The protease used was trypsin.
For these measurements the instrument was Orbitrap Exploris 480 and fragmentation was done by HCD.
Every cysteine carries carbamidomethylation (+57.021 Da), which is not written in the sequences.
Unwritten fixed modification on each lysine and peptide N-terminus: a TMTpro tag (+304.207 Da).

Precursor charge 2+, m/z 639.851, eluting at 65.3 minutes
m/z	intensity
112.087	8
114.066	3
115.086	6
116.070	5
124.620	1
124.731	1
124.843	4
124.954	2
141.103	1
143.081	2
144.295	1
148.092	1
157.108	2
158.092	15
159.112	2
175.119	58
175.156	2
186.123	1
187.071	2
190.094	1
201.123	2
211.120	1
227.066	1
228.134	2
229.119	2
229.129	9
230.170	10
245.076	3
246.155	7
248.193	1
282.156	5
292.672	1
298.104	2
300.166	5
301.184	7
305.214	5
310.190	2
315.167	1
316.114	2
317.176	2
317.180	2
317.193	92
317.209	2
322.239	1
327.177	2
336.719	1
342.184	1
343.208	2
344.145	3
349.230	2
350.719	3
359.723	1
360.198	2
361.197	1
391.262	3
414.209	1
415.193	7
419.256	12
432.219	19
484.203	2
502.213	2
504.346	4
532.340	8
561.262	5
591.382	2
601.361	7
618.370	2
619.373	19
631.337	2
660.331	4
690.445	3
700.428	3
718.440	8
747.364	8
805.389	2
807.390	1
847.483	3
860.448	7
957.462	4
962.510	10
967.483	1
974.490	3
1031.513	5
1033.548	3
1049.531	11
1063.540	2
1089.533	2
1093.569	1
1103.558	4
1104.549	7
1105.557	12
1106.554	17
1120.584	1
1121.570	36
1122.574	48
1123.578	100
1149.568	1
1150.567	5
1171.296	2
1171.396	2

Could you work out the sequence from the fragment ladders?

A precursor at m/z 639.851 with charge 2+ means a neutral mass of 1277.687 Da.

Starting from water plus a proton (19.018), the y series reads from the C-terminus:
y1 175.119: +156.101 = R
y2 246.155: +71.036 = A
y3 317.193: +71.038 = A
y4 432.219: +115.026 = D
y5 561.262: +129.043 = E
y6 660.331: +99.069 = V
y7 747.364: +87.033 = S
y8 860.448: +113.084 = L/I
The gap from the last y ion to the whole peptide (MH+) is 418.25, which corresponds to N with the terminal +304.21

b series, read from the N-terminus, starting from a proton (1.007):
b1 419.256: +418.249 = N with the terminal +304.21
b2 532.340: +113.084 = L/I
b3 619.373: +87.033 = S
b4 718.440: +99.067 = V
b5 847.483: +129.043 = E
b6 962.510: +115.027 = D
b7 1033.548: +71.038 = A
From the end of the b ladder to the whole peptide (MH+, less water): 227.14 = a gap, perhaps A + R, or L/I + N, or Q + V

For the matched peptide, NLSVEDAAR, the calculated mass is 1277.690 Da. The steps do not tell L from I, so the letters chosen there are not shown by the ladders.

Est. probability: 0.99
Interpreted peaks: {"imm(R-NH3)": 112.087, "int AA-CO": 115.086, "int AA": 143.081, "y1-H2O": 157.108, "y1-NH3": 158.092, "y1": 175.119, "int DA": 187.071, "int LS": 201.123, "int ED-H2O": 227.066, "int VE": 229.119, "y2-NH3": 229.129, "int ED": 245.076, "y2": 246.155, "int EDA-H2O": 298.104, "y3-NH3": 300.166, "whole tag": 305.214, "int EDA": 316.114, "y3": 317.193, "int VED": 344.145, "a1": 391.262, "y4-H2O": 414.209, "y4-NH3": 415.193, "b1": 419.256, "y4": 432.219, "a2": 504.346, "b2": 532.340, "y5": 561.262, "a3": 591.382, "b3-H2O": 601.361, "b3": 619.373, "p-NH3 2+": 631.337, "y6": 660.331, "a4": 690.445, "b4-H2O": 700.428, "b4": 718.440, "y7": 747.364, "b5": 847.483, "y8": 860.448, "b6": 962.510, "b7": 1033.548}